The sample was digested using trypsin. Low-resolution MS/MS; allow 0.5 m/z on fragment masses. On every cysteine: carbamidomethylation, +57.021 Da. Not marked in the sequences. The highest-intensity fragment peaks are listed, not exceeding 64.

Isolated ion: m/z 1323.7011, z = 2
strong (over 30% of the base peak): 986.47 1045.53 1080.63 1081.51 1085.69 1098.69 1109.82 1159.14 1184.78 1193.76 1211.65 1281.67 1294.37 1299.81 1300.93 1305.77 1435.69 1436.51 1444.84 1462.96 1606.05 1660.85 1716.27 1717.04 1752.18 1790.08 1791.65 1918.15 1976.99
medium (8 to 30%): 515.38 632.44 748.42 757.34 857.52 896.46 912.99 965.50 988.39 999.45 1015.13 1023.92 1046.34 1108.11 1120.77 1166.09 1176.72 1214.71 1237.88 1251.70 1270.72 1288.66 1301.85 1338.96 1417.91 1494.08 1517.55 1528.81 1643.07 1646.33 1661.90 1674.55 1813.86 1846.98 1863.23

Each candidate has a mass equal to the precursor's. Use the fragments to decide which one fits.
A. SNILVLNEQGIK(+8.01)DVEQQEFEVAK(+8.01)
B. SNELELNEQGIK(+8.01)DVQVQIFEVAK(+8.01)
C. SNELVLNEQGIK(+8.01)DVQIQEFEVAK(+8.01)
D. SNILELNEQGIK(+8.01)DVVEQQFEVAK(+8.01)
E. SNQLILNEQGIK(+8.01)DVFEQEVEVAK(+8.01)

Best fit: D

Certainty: 0.99
What each peak is: 857.52 [y7+], 896.46 [b8-NH3+], 986.47 [y8+], 1023.92 [b18++], 1080.63 [b10-H2O+], 1085.69 [y9+], 1098.69 [b10+], 1184.78 [y10+], 1193.76 [b11-H2O+], 1299.81 [y11+], 1300.93 [y11+ isotope], 1417.91 [y12-H2O+], 1444.84 [b13-H2O+], 1462.96 [b13+], 1606.05 [y14+], 1643.07 [b15-H2O+], 1790.08 [b16+], 1863.23 [y16+], 1918.15 [b17+], 1976.99 [y17+]